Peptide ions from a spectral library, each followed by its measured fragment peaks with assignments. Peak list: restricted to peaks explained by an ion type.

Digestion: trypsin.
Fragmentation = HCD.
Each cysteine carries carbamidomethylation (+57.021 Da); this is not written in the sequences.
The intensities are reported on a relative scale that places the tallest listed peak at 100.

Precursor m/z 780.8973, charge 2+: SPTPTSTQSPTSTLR
157.0976	58	a(2)
175.1205	30	y(1)
185.0923	49	b(2)
286.1393	45	b(3)
486.7678	31	y(9)-H2O++
638.3314	86	y(12)++
638.8342	100	y(12)++ 13C
674.3829	76	y(6)
761.4108	86	y(7)
990.5286	38	y(9)
1077.5449	67	y(10)
1275.6696	100	y(12)
ID confidence: high, 99%

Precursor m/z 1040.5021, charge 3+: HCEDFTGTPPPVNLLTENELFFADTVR
298.0981	16	b(2)
311.1726	9	int(PVN)
375.2354	31	y(3)
391.2350	12	int(PPPV)
490.2607	16	y(4)
505.2802	31	int(PPPVN)
521.3105	9	int(PPVNL)
542.1718	9	b(4)
561.3005	22	y(5)
618.3615	29	int(PPPVNL)
689.2363	13	b(5)
708.3669	32	y(6)
772.2751	12	b(6)-H2O
783.3571	21	b(14)++
783.8618	26	b(14)++ 13C
790.2781	11	b(6)
855.4350	42	y(7)
920.3571	17	a(8)
930.3419	62	b(8)-H2O
948.3530	100	b(8)
968.5274	35	y(8)
1038.0430	14	y(18)++
1086.5774	29	y(19)++
1097.5695	19	y(9)
1211.6104	38	y(10)
1340.6360	12	y(11)
1441.6890	49	y(12)
1554.7764	29	y(13)
1565.7306	14	b(14)
1667.8461	14	y(14)
1781.9209	11	y(15)
ID confidence: high, 99%

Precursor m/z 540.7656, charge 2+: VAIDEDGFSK
84.0451	2	immonium E-H2O
84.0815	7	immonium K-NH3
86.0972	100	immonium L/I
102.0555	2	immonium E
120.0811	7	immonium F
129.1025	9	y(1)-H2O
130.0865	3	y(1)-NH3
143.1181	38	a(2)
147.1129	6	y(1)
157.1338	8	int(AI-CO)
171.1130	32	b(2)
185.1286	3	int(AI)
201.1234	3	int(ID-CO)
216.1344	2	y(2)-H2O
229.1183	5	int(ID)
234.1452	11	y(2)
245.0767	3	int(DE)
381.2144	3	y(3)
417.1259	3	int(DEDG)
438.2352	12	y(4)
553.2626	7	y(5)
664.2910	3	y(6)-H2O
682.3047	11	y(6)
779.3195	2	y(7)-H2O
797.3315	29	y(7)
910.4156	20	y(8)
981.4524	11	y(9)
ID confidence: high, 99%